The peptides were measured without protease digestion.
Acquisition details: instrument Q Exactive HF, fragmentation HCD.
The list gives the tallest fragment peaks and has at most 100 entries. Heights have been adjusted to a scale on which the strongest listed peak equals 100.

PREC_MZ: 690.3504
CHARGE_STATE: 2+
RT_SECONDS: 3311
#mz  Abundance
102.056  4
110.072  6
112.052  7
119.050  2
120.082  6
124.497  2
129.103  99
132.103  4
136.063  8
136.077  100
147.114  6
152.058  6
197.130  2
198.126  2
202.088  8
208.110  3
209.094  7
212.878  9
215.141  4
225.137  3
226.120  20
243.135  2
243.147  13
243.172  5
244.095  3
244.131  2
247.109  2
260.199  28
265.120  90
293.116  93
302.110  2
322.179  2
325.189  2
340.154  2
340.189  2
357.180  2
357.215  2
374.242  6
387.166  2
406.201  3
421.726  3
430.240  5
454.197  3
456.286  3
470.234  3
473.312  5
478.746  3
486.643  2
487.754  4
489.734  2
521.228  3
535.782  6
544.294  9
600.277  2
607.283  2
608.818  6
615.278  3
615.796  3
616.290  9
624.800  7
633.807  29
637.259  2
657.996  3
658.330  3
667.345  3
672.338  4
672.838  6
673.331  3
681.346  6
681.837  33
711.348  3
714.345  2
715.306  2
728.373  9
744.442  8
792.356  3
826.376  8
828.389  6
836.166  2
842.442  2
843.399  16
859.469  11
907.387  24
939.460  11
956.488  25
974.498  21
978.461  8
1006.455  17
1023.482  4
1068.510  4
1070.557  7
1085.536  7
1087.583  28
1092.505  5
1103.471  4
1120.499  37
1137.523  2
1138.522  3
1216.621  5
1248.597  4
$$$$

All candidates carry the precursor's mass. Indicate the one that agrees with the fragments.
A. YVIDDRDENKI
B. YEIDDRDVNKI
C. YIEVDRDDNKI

B

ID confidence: very high, 99%
Fragment assignments:
  102.056 imm(E)
  132.103 y1
  136.077 imm(Y)
  215.141 internal EI-CO
  243.135 internal EI
  243.147 internal NK
  243.172 y2-NH3
  260.199 y2
  265.120 a2
  293.116 b2
  357.215 y3-NH3
  374.242 y3
  387.166 internal DDR
  406.201 b3
  421.726 y7-NH3++
  430.240 y7++
  454.197 b7++
  456.286 y4-NH3
  473.312 y4
  478.746 y8-H2O++
  487.754 y8++
  521.228 b4
  535.782 y9-NH3++
  544.294 y9++
  608.818 y10++
  615.796 b10-H2O++
  616.290 b10-NH3++
  624.800 b10++
  681.346 parent-H2O++
  681.837 parent-NH3++
  744.442 y6
  792.356 b6
  842.442 y7-NH3
  859.469 y7
  907.387 b7
  956.488 y8-H2O
  974.498 y8
  978.461 a8
  1006.455 b8
  1070.557 y9-NH3
  1087.583 y9
  1092.505 a9
  1103.471 b9-NH3
  1120.499 b9
  1216.621 y10
  1248.597 b10